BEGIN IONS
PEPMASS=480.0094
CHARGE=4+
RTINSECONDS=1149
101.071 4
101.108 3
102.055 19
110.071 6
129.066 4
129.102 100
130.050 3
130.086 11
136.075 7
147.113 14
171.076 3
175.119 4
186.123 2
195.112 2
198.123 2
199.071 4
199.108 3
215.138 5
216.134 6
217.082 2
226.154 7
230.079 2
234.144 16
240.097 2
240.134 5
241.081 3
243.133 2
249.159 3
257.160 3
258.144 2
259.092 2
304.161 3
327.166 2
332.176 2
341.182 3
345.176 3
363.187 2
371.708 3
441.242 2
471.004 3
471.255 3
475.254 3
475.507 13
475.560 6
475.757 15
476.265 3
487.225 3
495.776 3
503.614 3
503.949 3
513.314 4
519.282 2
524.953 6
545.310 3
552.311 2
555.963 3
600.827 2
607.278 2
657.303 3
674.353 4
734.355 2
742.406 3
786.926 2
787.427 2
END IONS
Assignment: ESKPKEEVKKEELESK, 99%
Modified residues: none; Elemental formula: C82H141N21O31; Precursor error: -0.9 ppm; Share of listed intensity explained: 65%; Protein's organism: Homo sapiens; Order not shown by the fragments: E1-S2, P4-K5, E11-L13
Fragment ions: immonium K 101.11, a1+ 102.06, y1-H2O+ 129.10, y1-NH3+ 130.09, y1+ 147.11, b2-H2O+ 199.07, y2-H2O+ 216.13, b2+ 217.08, y2+ 234.14, b3-H2O+ 327.17, b6-H2O++ 341.18, b3+ 345.18, y3+ 363.19, precursor-H2O++++ 475.51, precursor-NH3++++ 475.76, y8++ 495.78, b9-H2O++ 519.28, y13+++ 524.95, y9++ 545.31, b5-H2O+ 552.31, y10-H2O++ 600.83, y11++ 674.35, y6+ 734.36, y13++ 786.93, y13++ M+1 787.43

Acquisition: Species sampled: Homo sapiens. Digestion enzyme: trypsin. The spectra were recorded with HCD fragmentation.